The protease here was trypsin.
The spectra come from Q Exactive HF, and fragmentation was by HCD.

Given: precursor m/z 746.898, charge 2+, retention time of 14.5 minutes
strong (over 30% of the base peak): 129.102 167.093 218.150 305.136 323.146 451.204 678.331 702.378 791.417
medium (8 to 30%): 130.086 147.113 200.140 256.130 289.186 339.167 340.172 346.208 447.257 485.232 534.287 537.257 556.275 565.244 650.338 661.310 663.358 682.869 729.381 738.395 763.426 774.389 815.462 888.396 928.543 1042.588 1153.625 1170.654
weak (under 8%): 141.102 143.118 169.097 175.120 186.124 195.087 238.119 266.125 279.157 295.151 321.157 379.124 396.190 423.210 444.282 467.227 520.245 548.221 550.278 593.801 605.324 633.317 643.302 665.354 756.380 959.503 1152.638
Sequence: GAH[+57.0215]QNIIPASTGAAK (likely, 80%); else [+57.0215]-GAHQNIIPASTGAAK (long shot, 5%)
The site of the modification is ambiguous.
Neutral mass: 1491.781 Da
What each peak is (first sequence): y8 702.38; b7 791.42; b3 323.15; b6 678.33; b3-18 305.14; y1-18 129.10; b4 451.20; y2 218.15; y1 147.11; y9 815.46; b5 565.24; y11 1042.59; y4 346.21; y13(2+) 682.87; y1-17 130.09; y6 534.29; y5 447.26; a6 650.34; y12-17 1153.63; y12 1170.65; b7-17 774.39; y3 289.19; y10 928.54; PASTGA internal 485.23; PAS internal 256.13; b6-17 661.31; y2-18 200.14; b12-18(2+) 593.80; a3 295.15; b9 959.50; PAS-18 internal 238.12; a4 423.21; PA-28 internal 141.10; PA internal 169.10; b5-17 548.22; y7 605.32; AH[+57.0215] internal 266.13; y12-18 1152.64